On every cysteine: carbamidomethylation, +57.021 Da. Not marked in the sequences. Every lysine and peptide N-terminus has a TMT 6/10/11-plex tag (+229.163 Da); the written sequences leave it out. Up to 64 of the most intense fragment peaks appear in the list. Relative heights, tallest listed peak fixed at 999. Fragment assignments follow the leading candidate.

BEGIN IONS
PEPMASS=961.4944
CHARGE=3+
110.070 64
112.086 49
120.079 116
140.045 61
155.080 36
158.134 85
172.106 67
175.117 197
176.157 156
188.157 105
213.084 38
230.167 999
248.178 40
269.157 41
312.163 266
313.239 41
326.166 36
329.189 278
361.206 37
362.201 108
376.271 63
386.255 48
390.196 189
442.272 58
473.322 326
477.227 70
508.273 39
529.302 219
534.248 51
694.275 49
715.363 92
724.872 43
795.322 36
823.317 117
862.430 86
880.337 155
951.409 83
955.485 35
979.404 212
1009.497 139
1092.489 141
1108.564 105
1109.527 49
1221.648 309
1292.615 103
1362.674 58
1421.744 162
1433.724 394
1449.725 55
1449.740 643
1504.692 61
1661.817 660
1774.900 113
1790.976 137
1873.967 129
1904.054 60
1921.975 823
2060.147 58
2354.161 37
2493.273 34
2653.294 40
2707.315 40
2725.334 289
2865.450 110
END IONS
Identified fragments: 112.086 (immonium R-17) | 120.079 (immonium F) | 155.080 (PG internal) | 175.117 (y1) | 213.084 (PD internal) | 230.167 (whole tag) | 312.163 (y3-17) | 326.166 (PDI internal) | 329.189 (y3) | 362.201 (a1) | 390.196 (b1) | 442.272 (y4) | 477.227 (b2) | 529.302 (y5) | 534.248 (b3) | 694.275 (b4) | 715.363 (y7) | 795.322 (a5) | 823.317 (b5) | 862.430 (y8) | 880.337 (b6) | 951.409 (a7) | 955.485 (precursor-18^3) | 979.404 (b7) | 1009.497 (y9) | 1092.489 (b8) | 1108.564 (y10) | 1221.648 (y11) | 1421.744 (a9) | 1433.724 (y13) | 1449.740 (b9) | 1661.817 (b11) | 1774.900 (b12) | 1790.976 (y14) | 1873.967 (b13) | 1904.054 (y15) | 2060.147 (y17) | 2354.161 (b17) | 2493.273 (y21)
Likeliest peptide: CSGCEGVIKPDIVFFGESLPGR
How sure: confident
Theoretical neutral mass: 2881.4872 Da | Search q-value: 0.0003 | Protein match: NAD-dependent protein deacetylase (NEMVEDRAFT_v1g228435, A7RNW2) | Protein positions: 185-206 | Order not fixed by the main ion series: P10-D11, G16-E17, P20-G21

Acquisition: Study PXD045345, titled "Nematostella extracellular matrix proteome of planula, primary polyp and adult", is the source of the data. The sample was prepared from Nematostella vectensis. Sample details: material: decellularized mesoglea (extracellular matrix). Proteins were digested with trypsin. The instrument was Q Exactive.